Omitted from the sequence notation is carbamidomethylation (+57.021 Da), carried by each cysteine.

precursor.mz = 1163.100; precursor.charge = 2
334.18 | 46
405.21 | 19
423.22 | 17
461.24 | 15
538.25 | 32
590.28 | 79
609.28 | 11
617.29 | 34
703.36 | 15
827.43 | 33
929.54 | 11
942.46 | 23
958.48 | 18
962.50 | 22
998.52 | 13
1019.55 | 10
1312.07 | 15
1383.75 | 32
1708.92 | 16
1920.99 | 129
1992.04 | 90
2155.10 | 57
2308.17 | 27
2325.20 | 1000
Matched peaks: 334.18: b3; 405.21: b4; 423.22: int PDPL; 461.24: y4; 538.25: int PDPLD; 590.28: y5; 617.29: b6; 703.36: y6; 827.43: b8; 929.54: y8; 942.46: b9; 1383.75: y12; 1708.92: y15; 1920.99: y17; 1992.04: y18; 2155.10: y19; 2325.20: p
Possible identities:
#1 AVYAPDPLDPTQQILIEEGQK [99%]
PTMs: none
Elemental formula: C104H165N25O35
Explained intensity: 93%
Protein match: DUF3078 domain-containing protein (Fjoh_1522, A5FJS1)
Location: 205-225
Order taken from the database: A1-V2, P5-D6, P7-L8, P10-Q13, E18-K21

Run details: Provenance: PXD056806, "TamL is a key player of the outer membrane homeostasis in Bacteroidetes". Species: Flavobacterium johnsoniae. Conditions of this sample: medium: CYE medium. Digested with trypsin. Note that the instrument was timsTOF Pro.